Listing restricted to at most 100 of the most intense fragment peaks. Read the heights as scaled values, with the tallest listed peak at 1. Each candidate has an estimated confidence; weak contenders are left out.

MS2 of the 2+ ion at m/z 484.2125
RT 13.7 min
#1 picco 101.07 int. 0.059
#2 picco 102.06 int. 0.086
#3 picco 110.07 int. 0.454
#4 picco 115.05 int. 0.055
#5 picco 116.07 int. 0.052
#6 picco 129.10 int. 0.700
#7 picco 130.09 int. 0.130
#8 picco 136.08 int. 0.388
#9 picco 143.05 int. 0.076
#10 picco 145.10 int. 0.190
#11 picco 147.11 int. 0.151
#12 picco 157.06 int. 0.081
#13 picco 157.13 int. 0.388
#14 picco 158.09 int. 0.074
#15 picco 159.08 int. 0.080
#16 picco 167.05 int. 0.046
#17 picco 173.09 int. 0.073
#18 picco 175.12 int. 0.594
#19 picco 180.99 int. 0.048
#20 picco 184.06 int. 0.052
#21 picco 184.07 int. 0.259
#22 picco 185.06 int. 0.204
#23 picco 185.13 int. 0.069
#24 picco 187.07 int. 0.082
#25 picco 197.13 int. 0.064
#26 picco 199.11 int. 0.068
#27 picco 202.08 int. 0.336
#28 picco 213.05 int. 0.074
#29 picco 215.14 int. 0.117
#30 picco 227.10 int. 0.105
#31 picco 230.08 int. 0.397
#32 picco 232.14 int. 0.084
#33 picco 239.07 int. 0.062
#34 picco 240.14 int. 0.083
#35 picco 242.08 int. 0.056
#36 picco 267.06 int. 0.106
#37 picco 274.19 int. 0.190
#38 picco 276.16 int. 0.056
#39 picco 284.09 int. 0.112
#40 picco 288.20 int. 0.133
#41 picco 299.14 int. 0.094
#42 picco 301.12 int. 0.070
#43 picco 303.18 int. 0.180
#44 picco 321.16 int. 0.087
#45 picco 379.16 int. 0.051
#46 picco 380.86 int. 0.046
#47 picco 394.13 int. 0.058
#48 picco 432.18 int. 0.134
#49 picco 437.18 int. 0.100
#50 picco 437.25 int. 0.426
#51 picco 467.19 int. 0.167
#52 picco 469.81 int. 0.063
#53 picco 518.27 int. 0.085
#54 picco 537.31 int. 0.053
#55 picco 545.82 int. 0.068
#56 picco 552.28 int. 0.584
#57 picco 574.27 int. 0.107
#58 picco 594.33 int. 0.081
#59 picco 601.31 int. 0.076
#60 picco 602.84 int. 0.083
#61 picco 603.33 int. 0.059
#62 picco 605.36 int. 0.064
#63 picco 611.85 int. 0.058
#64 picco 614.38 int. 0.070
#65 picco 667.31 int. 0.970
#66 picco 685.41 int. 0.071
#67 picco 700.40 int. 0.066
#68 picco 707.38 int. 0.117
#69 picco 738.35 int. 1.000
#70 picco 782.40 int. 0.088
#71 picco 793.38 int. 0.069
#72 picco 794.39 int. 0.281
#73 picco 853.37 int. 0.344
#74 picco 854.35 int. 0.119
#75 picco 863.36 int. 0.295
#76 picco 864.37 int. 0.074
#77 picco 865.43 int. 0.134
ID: NDADDYVR - near certain
Mods: none
Mass error: +6.4 ppm
Intensity explained: 45%
Bond coverage: 7 of 7
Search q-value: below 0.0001
Peak labels: 738.35 y6, 667.31 y5, 175.12 y1, 552.28 y4, 437.25 y3, 230.08 b2, 136.08 immonium Y, 853.37 y7, 202.08 a2, 274.19 y2, 284.09 b3-NH3, 187.07 internal-DA, 159.08 internal-DA-CO, 213.05 b2-NH3, 158.09 y1-NH3, 301.12 b3, 394.13 internal-DDY

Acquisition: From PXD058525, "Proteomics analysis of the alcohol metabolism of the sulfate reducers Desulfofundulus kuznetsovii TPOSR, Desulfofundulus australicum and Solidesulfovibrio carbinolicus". The sample: material: cells; genotype: wild type; treatment: electron donor: methanol; dose: 20 mM; medium: sulfate basal medium with cobalt and vitamin B12; time: mid-exponential phase. Protease for the digest: trypsin. Acquisition details: instrument Orbitrap Exploris 480, fragmentation HCD.